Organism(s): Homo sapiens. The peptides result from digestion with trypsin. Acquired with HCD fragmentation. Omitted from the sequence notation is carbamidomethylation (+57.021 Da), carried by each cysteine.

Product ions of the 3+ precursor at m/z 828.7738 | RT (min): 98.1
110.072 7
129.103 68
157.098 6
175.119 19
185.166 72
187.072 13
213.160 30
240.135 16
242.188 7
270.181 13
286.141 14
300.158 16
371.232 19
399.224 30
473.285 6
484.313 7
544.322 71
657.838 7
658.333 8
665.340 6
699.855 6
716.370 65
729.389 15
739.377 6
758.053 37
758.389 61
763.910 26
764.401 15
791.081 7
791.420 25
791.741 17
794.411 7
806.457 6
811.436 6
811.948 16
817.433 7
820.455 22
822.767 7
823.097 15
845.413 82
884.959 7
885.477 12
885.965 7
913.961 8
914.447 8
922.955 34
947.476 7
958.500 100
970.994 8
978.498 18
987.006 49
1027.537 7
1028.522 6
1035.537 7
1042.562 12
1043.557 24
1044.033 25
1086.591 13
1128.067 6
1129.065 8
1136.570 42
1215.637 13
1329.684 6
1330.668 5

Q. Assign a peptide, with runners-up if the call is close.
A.
#1 LVGEIKEEEKNEKLEGDAALNR 99%

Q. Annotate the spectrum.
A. 129.103: internal-VG-28 | 157.098: internal-VG | 175.119: y1 | 185.166: a2 | 187.072: internal-GE | 213.160: b2 | 242.188: a3 | 270.181: b3 | 286.141: internal-VGE | 300.158: internal-GEI | 371.232: a4 | 399.224: b4 | 473.285: y4 | 544.322: y5 | 665.340: y12^2 | 699.855: b12^2 | 716.370: y7 | 729.389: y13^2 | 758.053: y20^3 | 758.389: y20^3 isotope | 763.910: b13^2 | 791.081: y21^3 | 811.436: b14-18^2 | 811.948: b14-17^2 | 820.455: b14^2 | 822.767: parent-18^3 | 823.097: parent-17^3 | 845.413: y8 | 884.959: b15^2 | 913.961: y16-18^2 | 914.447: y16-17^2 | 922.955: y16^2 | 958.500: y9 | 970.994: b17^2 | 978.498: y17-17^2 | 987.006: y17^2 | 1027.537: b9 | 1043.557: y18^2 | 1086.591: y10 | 1128.067: y20-17^2 | 1136.570: y20^2 | 1215.637: y11 | 1329.684: y12